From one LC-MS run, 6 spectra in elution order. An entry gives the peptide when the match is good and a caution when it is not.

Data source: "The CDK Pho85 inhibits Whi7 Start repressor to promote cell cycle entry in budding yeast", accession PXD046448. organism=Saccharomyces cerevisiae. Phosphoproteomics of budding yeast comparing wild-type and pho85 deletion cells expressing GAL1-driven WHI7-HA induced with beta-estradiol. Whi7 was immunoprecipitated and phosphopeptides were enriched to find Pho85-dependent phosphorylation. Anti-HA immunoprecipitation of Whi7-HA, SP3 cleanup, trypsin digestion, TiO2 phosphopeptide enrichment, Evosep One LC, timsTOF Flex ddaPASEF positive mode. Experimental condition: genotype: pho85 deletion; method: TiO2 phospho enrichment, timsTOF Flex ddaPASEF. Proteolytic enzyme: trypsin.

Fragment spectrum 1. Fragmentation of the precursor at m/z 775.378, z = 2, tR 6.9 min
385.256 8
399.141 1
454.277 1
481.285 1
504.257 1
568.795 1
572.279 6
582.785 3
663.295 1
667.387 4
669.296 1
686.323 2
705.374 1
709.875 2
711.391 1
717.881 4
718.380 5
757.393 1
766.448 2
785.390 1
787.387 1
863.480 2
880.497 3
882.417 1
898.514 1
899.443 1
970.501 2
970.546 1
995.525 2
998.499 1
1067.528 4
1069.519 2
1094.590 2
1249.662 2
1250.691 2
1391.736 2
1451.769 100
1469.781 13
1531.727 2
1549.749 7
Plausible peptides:
- SNRVDNVNVS(+79.97)PLR	0.99
Annotated peaks:
- 385.256: y3
- 572.279: b5
- 686.323: b6
- 785.390: b7
- 899.443: b8
- 998.499: b9
- 454.277: y4-H3PO4
- 667.387: y6-H3PO4
- 880.497: y8-H3PO4
- 995.525: y9-H3PO4
- 1094.590: y10-H3PO4
- 1250.691: y11-H3PO4
- 669.296: b6-NH3
- 1067.528: b10-H3PO4
- 582.785: b11-H3PO4++
- 757.393: a7
- 970.501: a9
- 1549.749: precursor

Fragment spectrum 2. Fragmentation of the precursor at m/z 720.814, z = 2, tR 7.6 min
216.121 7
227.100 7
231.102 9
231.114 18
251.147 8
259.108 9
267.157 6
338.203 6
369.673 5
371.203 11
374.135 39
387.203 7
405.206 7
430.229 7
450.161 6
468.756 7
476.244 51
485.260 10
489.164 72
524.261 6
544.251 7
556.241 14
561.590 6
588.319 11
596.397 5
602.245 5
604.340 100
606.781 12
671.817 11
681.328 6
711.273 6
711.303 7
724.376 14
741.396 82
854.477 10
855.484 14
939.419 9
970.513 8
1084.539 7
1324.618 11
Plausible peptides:
- (+42.01)-S(+79.97)FDDLHKATER	0.99
Annotated peaks:
- 405.206: y3
- 476.244: y4
- 604.340: y5
- 741.396: y6
- 371.203: y6++
- 854.477: y7
- 485.260: y8++
- 1084.539: y9
- 387.203: y3-H2O
- 724.376: y6-NH3
- 259.108: b2-H3PO4
- 374.135: b3-H3PO4
- 489.164: b4-H3PO4
- 602.245: b5-H3PO4
- 671.817: precursor-H3PO4++
- 251.147: internal LH
- 430.229: internal KATE

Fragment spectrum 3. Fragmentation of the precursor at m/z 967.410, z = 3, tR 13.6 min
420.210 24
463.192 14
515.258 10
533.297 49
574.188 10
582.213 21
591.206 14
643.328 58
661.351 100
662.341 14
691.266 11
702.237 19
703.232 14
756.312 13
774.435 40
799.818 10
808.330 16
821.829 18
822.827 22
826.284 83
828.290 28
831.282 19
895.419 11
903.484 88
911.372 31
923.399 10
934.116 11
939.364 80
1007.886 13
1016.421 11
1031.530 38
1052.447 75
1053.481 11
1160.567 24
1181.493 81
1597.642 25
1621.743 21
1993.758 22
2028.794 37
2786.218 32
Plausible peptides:
- (+42.01)-SHEGEEDLLEYS(+79.97)DNEQEIQIDASK	0.98
Annotated peaks:
- 420.210: y4
- 533.297: y5
- 661.351: y6
- 774.435: y7
- 903.484: y8
- 1031.530: y9
- 1160.567: y10
- 582.213: b5
- 826.284: b7
- 939.364: b8
- 1052.447: b9
- 1181.493: b10
- 1621.743: y14-H3PO4
- 821.829: b14-H3PO4++
- 2028.794: b17-H3PO4
- 911.372: a8

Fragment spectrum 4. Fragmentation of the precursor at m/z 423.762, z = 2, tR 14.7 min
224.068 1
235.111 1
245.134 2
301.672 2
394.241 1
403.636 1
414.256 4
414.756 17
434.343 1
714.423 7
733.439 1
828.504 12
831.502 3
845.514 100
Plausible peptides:
- LIIQFGR	0.50
Annotated peaks:
- 733.439: y6
- 414.756: precursor-H2O++

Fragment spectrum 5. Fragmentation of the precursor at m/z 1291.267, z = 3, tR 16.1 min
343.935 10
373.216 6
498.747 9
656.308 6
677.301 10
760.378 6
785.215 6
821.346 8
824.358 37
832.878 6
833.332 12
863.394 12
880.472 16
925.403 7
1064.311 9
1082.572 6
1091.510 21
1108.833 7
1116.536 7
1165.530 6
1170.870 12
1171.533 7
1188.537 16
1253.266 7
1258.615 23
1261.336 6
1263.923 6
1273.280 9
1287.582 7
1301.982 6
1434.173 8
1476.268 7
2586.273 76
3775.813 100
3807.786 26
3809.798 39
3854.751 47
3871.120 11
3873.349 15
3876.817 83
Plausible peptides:
- SKNAEM(+15.99)FPSPT(+79.97)PPLVSPTAVIEEENDDSVREFSR	0.25
- SKNAEM(+15.99)FPS(+79.97)PTPPLVSPTAVIEEENDDSVREFSR	0.25
Annotated peaks (best match):
- 880.472: y7
- 2586.273: y23
- 677.301: b6
- 824.358: b7
- 1188.537: b11-H3PO4
- 1258.615: precursor-H3PO4+++

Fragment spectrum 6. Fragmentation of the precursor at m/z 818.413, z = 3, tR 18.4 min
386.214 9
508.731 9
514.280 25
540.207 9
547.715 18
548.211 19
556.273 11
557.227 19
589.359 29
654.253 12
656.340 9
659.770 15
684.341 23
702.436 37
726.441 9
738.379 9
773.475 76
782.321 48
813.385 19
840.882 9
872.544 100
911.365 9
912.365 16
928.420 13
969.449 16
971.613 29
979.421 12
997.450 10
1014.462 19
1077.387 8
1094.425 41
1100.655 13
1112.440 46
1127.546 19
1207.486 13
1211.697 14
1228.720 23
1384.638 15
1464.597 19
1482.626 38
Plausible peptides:
- RTQS(+79.97)TQENSLQEVVAIDTLLK	0.65
- RTQST(+79.97)QENSLQEVVAIDTLLK	0.25
- RT(+79.97)QSTQENSLQEVVAIDTLLK	0.05
Annotated peaks (best match):
- 589.359: y5
- 702.436: y6
- 773.475: y7
- 872.544: y8
- 971.613: y9
- 1100.655: y10
- 1228.720: y11
- 386.214: b3
- 654.253: b5
- 782.321: b6
- 911.365: b7
- 1112.440: b9
- 1482.626: b12
- 840.882: b14++
- 1211.697: y11-NH3
- 556.273: b5-H3PO4
- 684.341: b6-H3PO4
- 813.385: b7-H3PO4
- 1014.462: b9-H3PO4
- 1094.425: b9-H2O
- 547.715: b9-H2O++
- 548.211: b9-NH3++
- 1127.546: b10-H3PO4
- 1384.638: b12-H3PO4
- 1464.597: b12-H2O